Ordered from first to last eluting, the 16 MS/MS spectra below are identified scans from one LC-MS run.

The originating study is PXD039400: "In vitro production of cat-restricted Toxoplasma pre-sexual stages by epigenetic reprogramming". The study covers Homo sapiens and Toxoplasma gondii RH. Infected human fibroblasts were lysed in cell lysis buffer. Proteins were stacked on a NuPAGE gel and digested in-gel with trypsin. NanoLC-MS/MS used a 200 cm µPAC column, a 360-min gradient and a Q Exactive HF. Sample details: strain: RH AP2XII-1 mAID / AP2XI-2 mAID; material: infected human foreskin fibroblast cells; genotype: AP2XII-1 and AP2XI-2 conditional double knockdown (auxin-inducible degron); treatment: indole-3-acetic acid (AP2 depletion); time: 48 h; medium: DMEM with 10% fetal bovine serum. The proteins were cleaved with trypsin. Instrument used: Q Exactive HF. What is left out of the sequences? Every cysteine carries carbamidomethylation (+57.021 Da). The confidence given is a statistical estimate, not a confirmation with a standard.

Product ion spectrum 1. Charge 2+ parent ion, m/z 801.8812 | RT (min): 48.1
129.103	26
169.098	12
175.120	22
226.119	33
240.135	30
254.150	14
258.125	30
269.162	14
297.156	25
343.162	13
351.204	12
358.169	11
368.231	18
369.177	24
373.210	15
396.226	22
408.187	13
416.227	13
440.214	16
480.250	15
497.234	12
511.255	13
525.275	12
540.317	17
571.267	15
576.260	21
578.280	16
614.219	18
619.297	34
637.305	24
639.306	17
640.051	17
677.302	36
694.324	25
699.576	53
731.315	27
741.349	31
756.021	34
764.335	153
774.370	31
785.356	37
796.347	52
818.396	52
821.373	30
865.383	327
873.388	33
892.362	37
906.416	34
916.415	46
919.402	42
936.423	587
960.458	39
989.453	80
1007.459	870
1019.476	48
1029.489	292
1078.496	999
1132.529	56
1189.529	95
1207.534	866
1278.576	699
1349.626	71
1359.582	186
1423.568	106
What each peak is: 175.120 -> y1 | 416.227 -> y4 | 576.260 -> y5 | 677.302 -> y6 | 764.335 -> y7 | 865.383 -> y8 | 936.423 -> y9 | 1007.459 -> y10 | 1078.496 -> y11 | 1207.534 -> y12 | 1278.576 -> y13 | 1349.626 -> y14 | 254.150 -> b3 | 396.226 -> b5 | 525.275 -> b6 | 919.402 -> y9-NH3 | 989.453 -> y10-H2O | 1189.529 -> y12-H2O | 129.103 -> a2 | 368.231 -> a5 | 169.098 -> int. PA | 226.119 -> int. GPA | 240.135 -> int. PAA | 297.156 -> int. GPAA | 343.162 -> int. AAEA | 369.177 -> int. PAAE | 440.214 -> int. PAAEA | 511.255 -> int. PAAEAA
Likeliest peptide: VGPAAEAAATSTCGPSR (99%)

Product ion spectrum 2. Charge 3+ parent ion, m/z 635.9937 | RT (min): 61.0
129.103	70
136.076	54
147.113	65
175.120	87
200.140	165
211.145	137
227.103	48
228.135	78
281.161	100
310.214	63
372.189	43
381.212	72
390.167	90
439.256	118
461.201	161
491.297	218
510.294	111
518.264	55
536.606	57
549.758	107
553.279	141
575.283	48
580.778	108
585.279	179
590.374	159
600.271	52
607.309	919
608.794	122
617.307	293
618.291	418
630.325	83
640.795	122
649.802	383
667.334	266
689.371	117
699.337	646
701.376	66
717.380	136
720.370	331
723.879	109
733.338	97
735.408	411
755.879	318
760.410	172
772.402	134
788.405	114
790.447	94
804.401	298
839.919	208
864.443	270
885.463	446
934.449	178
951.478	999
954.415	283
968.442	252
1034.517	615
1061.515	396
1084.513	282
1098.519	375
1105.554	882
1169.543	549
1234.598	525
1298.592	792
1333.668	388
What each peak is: 147.113 -> y1 | 381.212 -> y3 | 607.309 -> y5 | 735.408 -> y6 | 864.443 -> y7 | 951.478 -> y8 | 1098.519 -> y9 | 549.758 -> y9++ | 1169.543 -> y10 | 585.279 -> y10++ | 1298.592 -> y11 | 649.802 -> y11++ | 699.337 -> y12++ | 755.879 -> y13++ | 804.401 -> y14++ | 536.606 -> y14+++ | 839.919 -> y15++ | 228.135 -> b2 | 129.103 -> y1-H2O | 717.380 -> y6-H2O | 934.449 -> y8-NH3 | 1034.517 -> y9-CH4SO | 1105.554 -> y10-CH4SO | 553.279 -> y10-CH4SO++ | 1234.598 -> y11-CH4SO | 640.795 -> y11-H2O++ | 1333.668 -> y12-CH4SO | 667.334 -> y12-CH4SO++ | 723.879 -> y13-CH4SO++ | 772.402 -> y14-CH4SO++ | 281.161 -> b3-H2O | 491.297 -> b5-H2O | 590.374 -> b6-H2O | 790.447 -> b8-H2O | 200.140 -> a2 | 630.325 -> p-NH3+++ | 211.145 -> int. PL | 227.103 -> int. PE | 310.214 -> int. PLV | 390.167 -> int. PEY | 439.256 -> int. PLVE | 461.201 -> int. PEYA | 510.294 -> int. PLVEA | 518.264 -> int. KPEY | 136.076 -> imm Y
Likeliest peptide: QVAPLVEAM[Oxidation]SEKPEYAK (99%)

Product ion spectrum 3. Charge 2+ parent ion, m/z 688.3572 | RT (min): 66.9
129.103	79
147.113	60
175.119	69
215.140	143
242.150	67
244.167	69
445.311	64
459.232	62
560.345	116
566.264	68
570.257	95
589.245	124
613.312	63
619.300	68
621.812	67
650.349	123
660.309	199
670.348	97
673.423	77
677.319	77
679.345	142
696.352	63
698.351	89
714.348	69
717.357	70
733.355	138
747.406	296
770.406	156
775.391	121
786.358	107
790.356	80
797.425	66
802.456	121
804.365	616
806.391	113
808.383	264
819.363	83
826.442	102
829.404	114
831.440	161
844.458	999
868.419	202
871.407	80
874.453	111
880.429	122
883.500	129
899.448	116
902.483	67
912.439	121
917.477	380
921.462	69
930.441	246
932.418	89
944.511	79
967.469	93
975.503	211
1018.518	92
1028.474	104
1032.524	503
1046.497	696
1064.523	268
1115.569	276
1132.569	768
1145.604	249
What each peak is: 147.113 -> y1 | 445.311 -> y4 | 560.345 -> y5 | 673.423 -> y6 | 802.456 -> y7 | 917.477 -> y8 | 1032.524 -> y9 | 129.103 -> y1-H2O | 1115.569 -> y10-H2O | 215.140 -> a2 | 679.345 -> p-H2O++
Likeliest peptide: ELTDDELDKLGK (90%)

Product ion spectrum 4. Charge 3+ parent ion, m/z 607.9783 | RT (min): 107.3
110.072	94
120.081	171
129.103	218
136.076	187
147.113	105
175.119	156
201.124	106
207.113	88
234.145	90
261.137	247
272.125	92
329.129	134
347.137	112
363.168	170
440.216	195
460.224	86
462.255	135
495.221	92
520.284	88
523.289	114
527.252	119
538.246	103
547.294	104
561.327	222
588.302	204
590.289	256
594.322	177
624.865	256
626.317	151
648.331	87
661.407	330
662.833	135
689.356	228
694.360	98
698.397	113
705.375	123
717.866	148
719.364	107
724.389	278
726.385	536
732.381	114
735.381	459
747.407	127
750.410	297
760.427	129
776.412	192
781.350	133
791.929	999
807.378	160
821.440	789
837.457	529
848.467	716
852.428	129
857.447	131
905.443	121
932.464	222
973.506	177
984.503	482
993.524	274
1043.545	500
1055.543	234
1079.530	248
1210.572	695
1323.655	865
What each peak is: 147.113 -> y1 | 234.145 -> y2 | 462.255 -> y4 | 561.327 -> y5 | 724.389 -> y6 | 821.440 -> y7 | 1079.530 -> y9 | 201.124 -> b2 | 129.103 -> y1-H2O | 932.464 -> y8-H2O | 440.216 -> b5-H2O | 626.317 -> b7-H2O | 136.076 -> imm Y
Likeliest peptide: VTAEGVSVEEPYVLDSK (99%)

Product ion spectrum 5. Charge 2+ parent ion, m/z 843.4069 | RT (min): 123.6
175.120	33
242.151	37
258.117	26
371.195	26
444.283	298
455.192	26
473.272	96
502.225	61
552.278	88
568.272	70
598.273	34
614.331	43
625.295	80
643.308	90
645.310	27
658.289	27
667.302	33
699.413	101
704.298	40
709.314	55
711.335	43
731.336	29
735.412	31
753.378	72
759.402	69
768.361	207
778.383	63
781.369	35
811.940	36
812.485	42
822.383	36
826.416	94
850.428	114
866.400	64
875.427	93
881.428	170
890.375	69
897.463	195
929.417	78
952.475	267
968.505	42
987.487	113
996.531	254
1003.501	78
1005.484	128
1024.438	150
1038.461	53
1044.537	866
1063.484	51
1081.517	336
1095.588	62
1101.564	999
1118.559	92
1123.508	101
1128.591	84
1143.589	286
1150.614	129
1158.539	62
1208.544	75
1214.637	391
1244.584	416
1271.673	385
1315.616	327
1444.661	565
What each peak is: 175.120 -> y1 | 552.278 -> y4 | 667.302 -> y5 | 768.361 -> y6 | 881.428 -> y7 | 952.475 -> y8 | 1081.517 -> y9 | 1244.584 -> y10 | 1315.616 -> y11 | 1444.661 -> y12 | 242.151 -> b2 | 371.195 -> b3
Likeliest peptide: IQEAYEALTDTEFR (99%)

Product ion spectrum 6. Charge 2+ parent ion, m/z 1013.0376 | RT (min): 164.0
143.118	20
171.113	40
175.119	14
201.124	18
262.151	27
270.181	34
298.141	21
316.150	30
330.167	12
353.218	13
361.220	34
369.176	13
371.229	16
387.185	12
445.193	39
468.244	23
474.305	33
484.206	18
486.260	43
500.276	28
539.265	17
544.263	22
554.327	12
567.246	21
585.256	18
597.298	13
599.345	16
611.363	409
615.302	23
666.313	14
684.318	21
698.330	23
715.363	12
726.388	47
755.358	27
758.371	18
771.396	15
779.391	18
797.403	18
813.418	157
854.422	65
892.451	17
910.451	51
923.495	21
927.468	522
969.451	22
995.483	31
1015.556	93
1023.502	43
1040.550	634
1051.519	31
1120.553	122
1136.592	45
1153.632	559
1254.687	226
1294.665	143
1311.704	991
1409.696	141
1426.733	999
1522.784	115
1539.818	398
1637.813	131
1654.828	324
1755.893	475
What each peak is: 175.119 -> y1 | 262.151 -> y2 | 361.220 -> y3 | 474.305 -> y4 | 611.363 -> y5 | 726.388 -> y6 | 813.418 -> y7 | 927.468 -> y8 | 1040.550 -> y9 | 1153.632 -> y10 | 1254.687 -> y11 | 1311.704 -> y12 | 1426.733 -> y13 | 1539.818 -> y14 | 1654.828 -> y15 | 1755.893 -> y16 | 171.113 -> b2 | 270.181 -> b3 | 371.229 -> b4 | 486.260 -> b5 | 599.345 -> b6 | 771.396 -> b8 | 1294.665 -> y12-NH3 | 1409.696 -> y13-NH3 | 1522.784 -> y14-NH3 | 1637.813 -> y15-NH3 | 353.218 -> b4-H2O | 468.244 -> b5-H2O | 854.422 -> b9-H2O | 143.118 -> a2 | 201.124 -> int. VT | 298.141 -> int. VTD-H2O | 316.150 -> int. VTD | 330.167 -> int. TDL | 387.185 -> int. LDGT | 445.193 -> int. TDLD
Likeliest peptide: AVVTDLDGTLLNSDHLVSR (99%)

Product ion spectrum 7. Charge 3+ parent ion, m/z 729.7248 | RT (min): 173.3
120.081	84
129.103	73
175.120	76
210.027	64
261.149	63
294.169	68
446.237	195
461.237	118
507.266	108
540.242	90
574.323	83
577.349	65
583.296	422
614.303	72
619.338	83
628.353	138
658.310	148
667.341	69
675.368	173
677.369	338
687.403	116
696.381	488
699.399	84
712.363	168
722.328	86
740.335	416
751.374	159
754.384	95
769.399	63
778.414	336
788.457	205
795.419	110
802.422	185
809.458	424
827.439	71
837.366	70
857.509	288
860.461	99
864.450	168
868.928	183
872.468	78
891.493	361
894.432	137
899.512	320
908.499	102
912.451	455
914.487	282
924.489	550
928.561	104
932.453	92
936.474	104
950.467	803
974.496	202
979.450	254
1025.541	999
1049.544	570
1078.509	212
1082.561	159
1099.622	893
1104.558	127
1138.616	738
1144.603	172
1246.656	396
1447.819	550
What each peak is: 175.120 -> y1 | 446.237 -> y4 | 583.296 -> y5 | 696.381 -> y6 | 809.458 -> y7 | 924.489 -> y8 | 1025.541 -> y9 | 1138.616 -> y10 | 619.338 -> y11++ | 1447.819 -> y13 | 740.335 -> b8 | 950.467 -> b10 | 1049.544 -> b11 | 722.328 -> b8-H2O | 932.453 -> b10-H2O | 1144.603 -> b12-H2O | 1246.656 -> b13-NH3
Likeliest peptide: GATQSSHAPLVLTDLLHSSPR (99%)
Probably mixed in: NPFGNAGLLLGEAGK [z=2] - 461.237 -> y5 | 574.323 -> y6 | 687.403 -> y7 | 857.509 -> y9

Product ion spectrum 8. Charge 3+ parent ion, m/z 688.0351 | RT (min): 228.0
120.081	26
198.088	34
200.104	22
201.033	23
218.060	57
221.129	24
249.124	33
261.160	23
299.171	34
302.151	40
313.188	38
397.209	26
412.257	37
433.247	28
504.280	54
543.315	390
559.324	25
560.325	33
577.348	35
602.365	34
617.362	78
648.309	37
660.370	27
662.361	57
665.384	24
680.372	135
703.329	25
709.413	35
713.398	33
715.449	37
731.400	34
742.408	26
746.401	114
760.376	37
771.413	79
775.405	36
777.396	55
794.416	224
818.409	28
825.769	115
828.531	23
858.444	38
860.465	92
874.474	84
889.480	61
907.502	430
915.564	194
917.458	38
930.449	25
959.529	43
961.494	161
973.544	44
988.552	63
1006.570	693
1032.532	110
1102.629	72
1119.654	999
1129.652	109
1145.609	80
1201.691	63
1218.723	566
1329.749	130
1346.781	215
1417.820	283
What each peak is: 504.280 -> y4 | 617.362 -> y5 | 746.401 -> y6 | 874.474 -> y7 | 961.494 -> y8 | 1032.532 -> y9 | 1145.609 -> y10 | 818.409 -> b8 | 917.458 -> b9 | 889.480 -> a9
Likeliest peptide: AALNPTSYVLASQELSELR (90%)

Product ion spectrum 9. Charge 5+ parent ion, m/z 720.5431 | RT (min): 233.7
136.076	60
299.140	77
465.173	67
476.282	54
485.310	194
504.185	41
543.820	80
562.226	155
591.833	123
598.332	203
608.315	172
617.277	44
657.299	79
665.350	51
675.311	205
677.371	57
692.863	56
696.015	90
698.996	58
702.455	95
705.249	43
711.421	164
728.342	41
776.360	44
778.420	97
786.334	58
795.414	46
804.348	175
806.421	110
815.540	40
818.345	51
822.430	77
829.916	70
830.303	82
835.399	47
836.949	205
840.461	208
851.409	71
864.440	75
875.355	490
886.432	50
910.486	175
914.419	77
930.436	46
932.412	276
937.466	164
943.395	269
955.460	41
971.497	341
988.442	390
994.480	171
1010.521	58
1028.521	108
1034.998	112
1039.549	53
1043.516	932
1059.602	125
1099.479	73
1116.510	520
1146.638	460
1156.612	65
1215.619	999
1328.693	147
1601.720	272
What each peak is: 485.310 -> y4 | 1028.521 -> y8 | 1156.612 -> y9 | 692.863 -> y11++ | 806.421 -> y13++ | 937.466 -> y15++ | 1043.516 -> y17++ | 696.015 -> y17+++ | 835.399 -> y21+++ | 465.173 -> b4 | 562.226 -> b5 | 675.311 -> b6 | 804.348 -> b7 | 932.412 -> b8 | 1010.521 -> y8-H2O | 1034.998 -> y17-NH3++ | 657.299 -> b6-H2O | 786.334 -> b7-H2O | 1099.479 -> b19-NH3++ | 776.360 -> a7 | 136.076 -> imm Y
Likeliest peptide: HPDDPLEQYGLTM[Oxidation]PDFDNLLDKYQHDPQIK (90%)
Probably mixed in: YYECDVLPFMEIGSVAHK [z=3] - 598.332 -> y6 | 830.303 -> b6 | 840.461 -> y8 | 971.497 -> y9 | 1215.619 -> y11

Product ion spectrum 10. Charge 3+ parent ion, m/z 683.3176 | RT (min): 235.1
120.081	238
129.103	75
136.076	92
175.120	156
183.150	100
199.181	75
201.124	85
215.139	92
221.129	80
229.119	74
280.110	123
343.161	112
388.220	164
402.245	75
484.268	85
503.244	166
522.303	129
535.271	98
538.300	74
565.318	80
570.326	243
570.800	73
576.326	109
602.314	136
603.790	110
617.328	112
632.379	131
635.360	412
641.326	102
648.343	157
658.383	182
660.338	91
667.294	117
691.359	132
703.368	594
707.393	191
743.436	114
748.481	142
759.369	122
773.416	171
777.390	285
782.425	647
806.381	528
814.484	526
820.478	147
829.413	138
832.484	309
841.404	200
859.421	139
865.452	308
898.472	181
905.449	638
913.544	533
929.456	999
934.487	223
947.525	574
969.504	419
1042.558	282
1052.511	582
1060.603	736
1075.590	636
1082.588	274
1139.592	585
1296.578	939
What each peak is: 576.326 -> y4 | 691.359 -> y5 | 806.381 -> y6 | 905.449 -> y7 | 1052.511 -> y8 | 1296.578 -> y10 | 129.103 -> y1-H2O | 221.129 -> a2 | 120.081 -> imm F
Likeliest peptide: FTIVCMDEFVDDCLRK (90%)

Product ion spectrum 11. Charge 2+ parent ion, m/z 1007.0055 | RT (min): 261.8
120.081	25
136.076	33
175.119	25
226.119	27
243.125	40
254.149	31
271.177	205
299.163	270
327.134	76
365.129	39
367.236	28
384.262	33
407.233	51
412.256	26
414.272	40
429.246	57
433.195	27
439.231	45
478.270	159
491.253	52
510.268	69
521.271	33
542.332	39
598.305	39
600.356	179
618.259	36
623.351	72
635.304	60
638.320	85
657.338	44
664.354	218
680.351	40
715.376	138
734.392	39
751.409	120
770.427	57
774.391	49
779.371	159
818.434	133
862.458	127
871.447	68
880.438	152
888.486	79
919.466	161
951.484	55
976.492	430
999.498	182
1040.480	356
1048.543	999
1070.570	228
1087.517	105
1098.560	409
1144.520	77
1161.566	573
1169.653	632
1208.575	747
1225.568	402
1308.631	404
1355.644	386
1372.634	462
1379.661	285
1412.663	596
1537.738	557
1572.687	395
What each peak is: 407.233 -> y3 | 478.270 -> y4 | 664.354 -> y5 | 779.371 -> y6 | 1040.480 -> y9 | 1225.568 -> y11 | 1372.634 -> y12 | 412.256 -> b5 | 414.272 -> y4-CH4SO | 715.376 -> y6-CH4SO | 919.466 -> y8-CH4SO | 976.492 -> y9-CH4SO | 1161.566 -> y11-CH4SO | 1308.631 -> y12-CH4SO | 1537.738 -> y15-CH4SO | 623.351 -> b8-H2O | 770.427 -> b9-H2O | 384.262 -> a5 | 120.081 -> imm F
Likeliest peptide: AGGIIGTAFGQGGFDWAM[Oxidation]LK (90%)

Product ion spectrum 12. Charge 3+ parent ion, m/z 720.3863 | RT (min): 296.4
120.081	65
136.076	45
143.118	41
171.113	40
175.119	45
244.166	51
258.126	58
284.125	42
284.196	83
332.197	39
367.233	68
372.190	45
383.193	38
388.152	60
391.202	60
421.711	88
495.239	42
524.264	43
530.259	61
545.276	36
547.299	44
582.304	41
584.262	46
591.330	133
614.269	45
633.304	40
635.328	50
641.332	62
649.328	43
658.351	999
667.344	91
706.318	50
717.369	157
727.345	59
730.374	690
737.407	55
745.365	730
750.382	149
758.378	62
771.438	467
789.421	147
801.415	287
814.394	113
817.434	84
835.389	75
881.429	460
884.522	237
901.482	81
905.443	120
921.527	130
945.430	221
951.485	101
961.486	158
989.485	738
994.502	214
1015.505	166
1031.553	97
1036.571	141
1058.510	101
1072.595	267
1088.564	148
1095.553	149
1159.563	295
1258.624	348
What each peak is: 730.374 -> y6 | 801.415 -> y7 | 1015.505 -> y9 | 171.113 -> b2 | 284.196 -> b3 | 1031.553 -> b10 | 1258.624 -> y11-NH3 | 143.118 -> a2 | 120.081 -> imm F
Likeliest peptide: GLLAPDAVFFLDVAPQETQK (90%)

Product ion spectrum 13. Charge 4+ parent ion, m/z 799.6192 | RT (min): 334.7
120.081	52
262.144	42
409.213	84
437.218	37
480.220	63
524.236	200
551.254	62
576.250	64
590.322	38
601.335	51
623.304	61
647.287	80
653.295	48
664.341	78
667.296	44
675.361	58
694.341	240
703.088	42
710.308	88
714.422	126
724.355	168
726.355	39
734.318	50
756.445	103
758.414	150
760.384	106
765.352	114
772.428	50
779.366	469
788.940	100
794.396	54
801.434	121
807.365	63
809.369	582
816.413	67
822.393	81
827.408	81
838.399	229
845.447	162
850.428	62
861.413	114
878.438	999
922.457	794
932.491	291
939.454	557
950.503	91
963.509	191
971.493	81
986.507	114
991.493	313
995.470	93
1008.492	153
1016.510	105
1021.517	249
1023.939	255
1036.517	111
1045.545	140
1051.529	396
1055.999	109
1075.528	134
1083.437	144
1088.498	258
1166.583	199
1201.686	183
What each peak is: 262.144 -> y2 | 409.213 -> y3 | 524.236 -> y4 | 623.304 -> y5 | 694.341 -> y6 | 809.369 -> y7 | 922.457 -> y8 | 1021.517 -> y9 | 1008.492 -> y18++ | 576.250 -> b5 | 647.287 -> b6 | 734.318 -> b7 | 1023.939 -> b19++ | 710.308 -> b14-H2O++ | 437.218 -> int. AVEH | 120.081 -> imm F
Likeliest peptide: M[Oxidation]KGQDASM[Oxidation]LDASAVEHEVDQVLDAVDFDK (90%)

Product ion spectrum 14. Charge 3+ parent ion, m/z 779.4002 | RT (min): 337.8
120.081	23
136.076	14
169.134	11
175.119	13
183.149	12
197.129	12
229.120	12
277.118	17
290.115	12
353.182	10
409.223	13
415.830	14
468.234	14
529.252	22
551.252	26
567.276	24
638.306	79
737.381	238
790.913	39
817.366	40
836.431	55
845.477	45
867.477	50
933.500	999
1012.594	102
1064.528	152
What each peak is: 175.119 -> y1 | 567.276 -> y4 | 638.306 -> y5 | 737.381 -> y6 | 836.431 -> y7 | 933.500 -> y8 | 1064.528 -> y9 | 277.118 -> b2 | 817.366 -> b8-H2O | 169.134 -> int. PV-CO | 197.129 -> int. PV | 120.081 -> imm F
Likeliest peptide: EFTSVAEALGGPLMPVVAMNFR (90%)

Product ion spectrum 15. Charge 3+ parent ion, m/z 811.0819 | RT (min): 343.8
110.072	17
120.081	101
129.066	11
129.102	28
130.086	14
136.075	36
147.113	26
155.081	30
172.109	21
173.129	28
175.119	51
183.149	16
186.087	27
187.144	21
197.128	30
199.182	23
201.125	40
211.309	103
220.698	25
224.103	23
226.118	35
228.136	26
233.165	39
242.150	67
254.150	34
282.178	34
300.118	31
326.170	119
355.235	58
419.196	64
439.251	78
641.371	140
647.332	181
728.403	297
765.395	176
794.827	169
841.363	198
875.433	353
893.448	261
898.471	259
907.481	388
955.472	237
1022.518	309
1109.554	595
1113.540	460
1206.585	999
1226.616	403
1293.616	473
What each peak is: 175.119 -> y1 | 647.332 -> y5 | 907.481 -> y7 | 1022.518 -> y8 | 1109.554 -> y9 | 1206.585 -> y10 | 1293.616 -> y11 | 242.150 -> b2 | 355.235 -> b3 | 300.118 -> int. PSD | 120.081 -> imm F | 136.075 -> imm Y
Likeliest peptide: QILYGTTDFVSPSDFLEELTR (90%)

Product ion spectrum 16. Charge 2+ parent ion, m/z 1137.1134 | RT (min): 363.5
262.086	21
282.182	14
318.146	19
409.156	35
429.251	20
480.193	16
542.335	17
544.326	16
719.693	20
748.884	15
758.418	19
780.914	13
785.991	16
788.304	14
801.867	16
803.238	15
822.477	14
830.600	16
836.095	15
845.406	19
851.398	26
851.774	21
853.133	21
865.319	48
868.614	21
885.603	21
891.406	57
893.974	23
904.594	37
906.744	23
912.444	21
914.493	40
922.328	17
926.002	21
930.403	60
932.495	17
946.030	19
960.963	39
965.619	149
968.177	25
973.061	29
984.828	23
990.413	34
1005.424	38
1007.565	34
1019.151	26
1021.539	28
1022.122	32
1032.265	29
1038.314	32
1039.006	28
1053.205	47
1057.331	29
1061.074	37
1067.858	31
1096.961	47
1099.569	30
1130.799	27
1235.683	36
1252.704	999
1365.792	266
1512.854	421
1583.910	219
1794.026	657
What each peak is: 544.326 -> y4 | 1252.704 -> y10 | 1365.792 -> y11 | 1512.854 -> y12 | 1583.910 -> y13 | 1794.026 -> y15 | 262.086 -> b2 | 409.156 -> b3 | 480.193 -> b4 | 1235.683 -> y10-NH3 | 282.182 -> int. API | 429.251 -> int. FAPI | 542.335 -> int. PIAFL
Likeliest peptide: TCFAPIAFLPLQQLEQQLR (99%)